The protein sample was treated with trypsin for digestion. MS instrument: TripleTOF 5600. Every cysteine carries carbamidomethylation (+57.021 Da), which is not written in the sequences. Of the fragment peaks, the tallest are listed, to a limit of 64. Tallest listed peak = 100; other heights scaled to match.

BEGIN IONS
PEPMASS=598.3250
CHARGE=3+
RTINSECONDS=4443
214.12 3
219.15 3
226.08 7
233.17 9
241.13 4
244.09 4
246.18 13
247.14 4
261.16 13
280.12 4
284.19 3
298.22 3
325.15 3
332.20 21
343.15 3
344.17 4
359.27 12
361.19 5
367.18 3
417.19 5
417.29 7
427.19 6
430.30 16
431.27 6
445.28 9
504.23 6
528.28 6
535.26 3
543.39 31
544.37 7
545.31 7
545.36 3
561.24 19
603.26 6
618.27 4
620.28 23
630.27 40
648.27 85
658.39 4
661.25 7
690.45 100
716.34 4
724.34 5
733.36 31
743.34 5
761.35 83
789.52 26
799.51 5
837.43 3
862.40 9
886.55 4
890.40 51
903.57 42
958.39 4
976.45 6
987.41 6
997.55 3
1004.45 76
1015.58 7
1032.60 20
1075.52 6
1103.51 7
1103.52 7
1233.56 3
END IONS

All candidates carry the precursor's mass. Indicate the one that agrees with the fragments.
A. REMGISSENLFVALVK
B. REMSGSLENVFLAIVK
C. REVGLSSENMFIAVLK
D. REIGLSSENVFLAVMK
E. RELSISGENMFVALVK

The answer is REMSGSLENVFLAIVK, option B. Number of matched b and y ions: 10 for A, 16 for B, 5 for C, 0 for D and 3 for E.

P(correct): 99%
Labelled peaks: 214.12 = int(NV); 219.15 = int(VF-CO); 226.08 = int(EN-H2O); 233.17 = int(FL-CO); 244.09 = int(EN); 246.18 = y2; 247.14 = int(VF); 261.16 = int(FL); 284.19 = int(AIV); 332.20 = int(FLA); 359.27 = y3; 361.19 = int(NVF); 417.19 = b3; 430.30 = y4; 431.27 = int(VFLA); 445.28 = int(FLAI); 504.23 = b4; 543.39 = y5; 561.24 = b5; 620.28 = a6; 630.27 = b6-H2O; 648.27 = b6; 690.45 = y6; 733.36 = a7; 743.34 = b7-H2O; 761.35 = b7; 789.52 = y7; 862.40 = a8; 886.55 = y8-NH3; 890.40 = b8; 903.57 = y8; 976.45 = a9; 987.41 = b9-NH3; 1004.45 = b9; 1015.58 = y9-NH3; 1032.60 = y9; 1075.52 = a10; 1103.52 = b10; 1233.56 = b11-NH3